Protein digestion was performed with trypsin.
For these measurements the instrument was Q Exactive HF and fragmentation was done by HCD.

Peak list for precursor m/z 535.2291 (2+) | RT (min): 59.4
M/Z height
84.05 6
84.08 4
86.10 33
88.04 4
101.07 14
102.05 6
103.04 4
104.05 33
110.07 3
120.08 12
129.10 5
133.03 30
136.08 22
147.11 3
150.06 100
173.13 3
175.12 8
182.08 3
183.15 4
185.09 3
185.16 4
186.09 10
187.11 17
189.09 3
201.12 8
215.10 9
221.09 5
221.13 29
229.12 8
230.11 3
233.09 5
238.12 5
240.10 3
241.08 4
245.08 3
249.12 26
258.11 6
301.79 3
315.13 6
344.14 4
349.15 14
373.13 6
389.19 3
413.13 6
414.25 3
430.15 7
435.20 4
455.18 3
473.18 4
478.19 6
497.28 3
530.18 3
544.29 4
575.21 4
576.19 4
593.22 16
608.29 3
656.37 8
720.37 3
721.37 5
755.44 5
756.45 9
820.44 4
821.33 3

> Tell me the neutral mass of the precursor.
(m/z − 1.00728) × 2 = 1068.444 Da.

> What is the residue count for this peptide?
9 residues long.

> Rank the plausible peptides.
YGQEDIDVM
Posterior probability: 99%
Runners-up: none

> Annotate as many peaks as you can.
m/z 84.05: Imm-E-H2O
m/z 86.10: Imm-L/I
m/z 88.04: Imm-D
m/z 101.07: Imm-Q
m/z 102.05: Imm-E
m/z 104.05: Imm-M
m/z 136.08: Imm-Y
m/z 150.06: y1
m/z 186.09: int. GQ
m/z 187.11: int. DV-CO
m/z 201.12: int. DI-CO
m/z 215.10: int. DV
m/z 221.09: b2
m/z 229.12: int. DI
m/z 230.11: int. QE-CO
m/z 240.10: int. QE-H2O
m/z 245.08: int. ED
m/z 249.12: y2
m/z 258.11: int. QE
m/z 315.13: int. GQE
m/z 344.14: int. DID
m/z 349.15: b3
m/z 373.13: int. QED
m/z 430.15: int. GQED
m/z 473.18: int. EDID
m/z 478.19: b4
m/z 575.21: b5-H2O
m/z 576.19: b5-NH3
m/z 593.22: b5
m/z 821.33: b7